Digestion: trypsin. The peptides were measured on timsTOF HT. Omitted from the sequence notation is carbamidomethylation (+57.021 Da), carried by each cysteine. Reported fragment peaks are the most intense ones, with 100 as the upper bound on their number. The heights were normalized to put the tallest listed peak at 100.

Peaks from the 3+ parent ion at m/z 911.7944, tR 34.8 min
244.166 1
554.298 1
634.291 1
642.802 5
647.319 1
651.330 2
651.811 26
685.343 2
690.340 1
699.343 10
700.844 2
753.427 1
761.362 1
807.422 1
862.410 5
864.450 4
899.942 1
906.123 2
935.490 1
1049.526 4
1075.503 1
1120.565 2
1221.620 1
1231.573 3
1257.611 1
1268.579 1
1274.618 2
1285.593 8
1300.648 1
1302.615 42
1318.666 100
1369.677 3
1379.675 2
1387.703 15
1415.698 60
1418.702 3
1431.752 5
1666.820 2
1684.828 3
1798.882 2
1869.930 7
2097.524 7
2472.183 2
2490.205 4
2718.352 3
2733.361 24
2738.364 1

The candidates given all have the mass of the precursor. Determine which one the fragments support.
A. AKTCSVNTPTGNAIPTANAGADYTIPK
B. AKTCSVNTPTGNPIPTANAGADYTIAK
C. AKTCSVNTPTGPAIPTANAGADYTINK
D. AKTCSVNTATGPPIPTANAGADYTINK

Select A (AKTCSVNTPTGNAIPTANAGADYTIPK).

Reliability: very high, 99%
Peak labels: 244.166 y2, 554.298 internal PTGNAI, 642.802 b13-H2O 2+, 647.319 b6, 651.330 y13-NH3 2+, 651.811 b13 2+, 699.343 b14-H2O 2+, 761.362 b7, 807.422 y7, 862.410 b8, 864.450 y8, 899.942 b18 2+, 906.123 prec-NH3 3+, 935.490 y9, 1049.526 y10, 1120.565 y11, 1221.620 y12, 1231.573 b12, 1274.618 a13, 1285.593 b13-NH3, 1300.648 y13-H2O, 1302.615 b13, 1318.666 y13, 1387.703 a14, 1415.698 b14, 1431.752 y14, 1666.820 b17-H2O, 1684.828 b17, 1798.882 b18, 1869.930 b19, 2472.183 b25-H2O, 2490.205 b25, 2733.361 prec